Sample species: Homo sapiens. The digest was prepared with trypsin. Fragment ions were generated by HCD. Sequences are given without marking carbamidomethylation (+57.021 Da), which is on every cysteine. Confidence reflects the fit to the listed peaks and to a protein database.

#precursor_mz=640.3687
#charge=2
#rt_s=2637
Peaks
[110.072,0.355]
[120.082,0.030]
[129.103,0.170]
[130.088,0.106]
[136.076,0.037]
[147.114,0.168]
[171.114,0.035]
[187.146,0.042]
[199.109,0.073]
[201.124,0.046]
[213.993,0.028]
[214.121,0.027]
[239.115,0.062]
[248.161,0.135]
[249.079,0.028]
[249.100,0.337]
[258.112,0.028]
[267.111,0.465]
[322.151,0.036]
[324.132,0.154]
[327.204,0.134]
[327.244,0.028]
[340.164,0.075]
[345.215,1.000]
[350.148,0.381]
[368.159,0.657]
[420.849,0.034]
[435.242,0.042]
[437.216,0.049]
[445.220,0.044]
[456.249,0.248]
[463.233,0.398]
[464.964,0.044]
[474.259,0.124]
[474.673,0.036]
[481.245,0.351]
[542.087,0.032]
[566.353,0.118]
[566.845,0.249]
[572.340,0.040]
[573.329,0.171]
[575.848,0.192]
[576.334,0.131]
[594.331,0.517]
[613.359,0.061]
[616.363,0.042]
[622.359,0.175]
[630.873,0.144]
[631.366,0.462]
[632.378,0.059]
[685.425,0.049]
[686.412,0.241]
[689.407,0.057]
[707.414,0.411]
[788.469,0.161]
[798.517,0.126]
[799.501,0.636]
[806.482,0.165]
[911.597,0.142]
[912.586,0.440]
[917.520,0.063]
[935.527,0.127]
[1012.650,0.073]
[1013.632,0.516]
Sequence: [+43.0058]-SHTILLVQPTK [high]
Modified residues: carbamylation on the N-terminus
Bonds covered: 8 of 10
Source protein: Enhancer of rudimentary homolog (ERH, P84090)
Residues: 2-12
Organism: Homo sapiens
Observed mass: 1278.723 Da
Order not fixed by the main ion series: S1-H2, V7-Q8
Fragment matches: 345.215 = y3 | 631.366 = precursor-18(2+) | 110.072 = H immonium | 566.845 = y10-17(2+) | 456.249 = y4-17 | 129.103 = y1-18 | 147.114 = y1 | 911.597 = y8 | 248.161 = y2 | 327.204 = y3-18 | 935.527 = b8 | 798.517 = y7 | 566.353 = y10-18(2+) | 130.088 = y1-17 | 1012.650 = y9 | 917.520 = b8-18 | 685.425 = y6 | 572.340 = y5